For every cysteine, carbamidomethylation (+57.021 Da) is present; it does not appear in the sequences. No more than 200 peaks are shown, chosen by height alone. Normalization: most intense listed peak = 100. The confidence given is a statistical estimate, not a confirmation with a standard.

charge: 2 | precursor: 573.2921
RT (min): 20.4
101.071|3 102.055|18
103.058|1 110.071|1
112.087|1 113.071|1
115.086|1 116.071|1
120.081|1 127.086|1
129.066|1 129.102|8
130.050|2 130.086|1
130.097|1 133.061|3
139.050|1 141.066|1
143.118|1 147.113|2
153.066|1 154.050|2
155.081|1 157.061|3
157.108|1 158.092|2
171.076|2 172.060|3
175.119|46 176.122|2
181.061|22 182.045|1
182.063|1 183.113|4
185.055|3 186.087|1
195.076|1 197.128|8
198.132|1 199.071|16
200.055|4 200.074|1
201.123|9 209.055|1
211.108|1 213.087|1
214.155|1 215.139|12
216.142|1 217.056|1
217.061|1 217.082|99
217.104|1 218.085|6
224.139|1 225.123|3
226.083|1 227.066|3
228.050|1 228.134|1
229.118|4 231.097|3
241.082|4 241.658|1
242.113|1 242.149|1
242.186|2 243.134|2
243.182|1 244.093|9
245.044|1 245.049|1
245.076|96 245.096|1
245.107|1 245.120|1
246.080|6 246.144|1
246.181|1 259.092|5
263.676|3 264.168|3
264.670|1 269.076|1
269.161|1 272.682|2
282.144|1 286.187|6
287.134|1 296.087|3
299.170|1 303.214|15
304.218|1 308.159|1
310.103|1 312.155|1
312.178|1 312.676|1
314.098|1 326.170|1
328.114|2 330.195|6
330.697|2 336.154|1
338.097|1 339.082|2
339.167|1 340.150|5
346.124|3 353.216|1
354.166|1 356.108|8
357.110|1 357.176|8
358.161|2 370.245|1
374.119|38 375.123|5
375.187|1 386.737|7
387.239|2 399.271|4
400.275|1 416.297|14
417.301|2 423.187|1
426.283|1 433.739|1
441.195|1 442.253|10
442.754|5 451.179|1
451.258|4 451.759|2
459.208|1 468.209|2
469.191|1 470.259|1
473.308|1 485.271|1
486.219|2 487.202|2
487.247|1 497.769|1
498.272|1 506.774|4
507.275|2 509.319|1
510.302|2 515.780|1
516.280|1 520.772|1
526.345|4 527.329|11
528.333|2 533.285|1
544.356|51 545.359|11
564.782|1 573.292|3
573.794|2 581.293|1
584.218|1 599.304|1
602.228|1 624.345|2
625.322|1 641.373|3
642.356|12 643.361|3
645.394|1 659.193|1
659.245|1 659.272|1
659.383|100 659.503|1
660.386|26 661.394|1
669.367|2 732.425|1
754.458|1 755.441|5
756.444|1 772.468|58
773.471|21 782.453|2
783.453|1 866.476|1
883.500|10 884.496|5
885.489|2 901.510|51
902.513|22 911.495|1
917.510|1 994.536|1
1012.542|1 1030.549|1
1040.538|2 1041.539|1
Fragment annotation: y1 +R at 175.119, y2 +K at 303.214, y3 +L at 416.297, y4 +Q at 544.356, y4++ at 272.682, y5 +D at 659.383, y5++ at 330.195, y6 +L at 772.468, y6++ at 386.737, y7 +E at 901.510, y7++ at 451.258, y8 +E at 1030.549, y8++ at 515.780, b2 +DE at 245.076, b3 +E at 374.119, b4 +L at 487.202, b5 +D at 602.228, y1-H2O at 157.108, y1-NH3 at 158.092, y2-NH3 at 286.187, y3-NH3 at 399.271, y4-H2O at 526.345, y4-NH3 at 527.329, y4-NH3++ at 264.168, y5-H2O at 641.373, y5-NH3 at 642.356, y6-H2O at 754.458, y6-NH3 at 755.441, y7-H2O at 883.500, y7-H2O++ at 442.253, y8-H2O at 1012.542, y8-H2O++ at 506.774, b2-H2O at 227.066, b3-H2O at 356.108, b4-H2O at 469.191, b5-H2O at 584.218, a2 at 217.082, a3 at 346.124, a4 at 459.208, prec-NH3++ at 564.782, prec++ at 573.292, internal LD-CO at 201.123, internal QL-CO at 214.155, internal EL-CO at 215.139, internal EL-H2O at 225.123, internal LD at 229.118, internal EE-CO at 231.097, internal EE-H2O at 241.082, internal QL at 242.149, internal LK at 242.186, internal EL at 243.134, internal DQ at 244.093, internal EE at 259.092, internal ELD-H2O at 340.150, internal LDQ at 357.176, internal ELD at 358.161, internal QLK at 370.245, internal LDQL at 470.259, internal DQLK at 485.271, internal ELDQ at 486.219, immonium Q at 101.071, immonium E at 102.055, immonium R-NH3 at 112.087, immonium E 13C at 103.058, y1 13C at 176.122, internal EL-CO 13C at 216.142, a2 13C at 218.085, y4-NH3++ 13C at 264.670, y2 13C at 304.218, y5++ 13C at 330.697, b3-H2O 13C at 357.110, b3 13C at 375.123, y6++ 13C at 387.239, y3-NH3 13C at 400.275, y3 13C at 417.301, y7-H2O++ 13C at 442.754, y7++ 13C at 451.759, y8-H2O++ 13C at 507.275, y8++ 13C at 516.280, y4-NH3 13C at 528.333, y4 13C at 545.359, prec++ 13C at 573.794, y5-NH3 13C at 643.361, y5 13C at 660.386, y5 13C2 at 661.394, y6-NH3 13C at 756.444, y6 13C at 773.471, y7-H2O 13C at 884.496, y7 13C at 902.513
Best hit: DEELDQLKR
ID confidence: 50%
Also possible: DEEIDQLKR, probability 50%
I/L variants: identical fragment masses.

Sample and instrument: Taxonomy: Homo sapiens. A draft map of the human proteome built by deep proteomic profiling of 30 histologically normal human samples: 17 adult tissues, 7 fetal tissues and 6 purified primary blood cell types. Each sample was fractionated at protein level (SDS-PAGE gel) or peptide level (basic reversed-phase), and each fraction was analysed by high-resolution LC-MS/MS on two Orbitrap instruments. Digestion protease: trypsin. Fragmentation | HCD.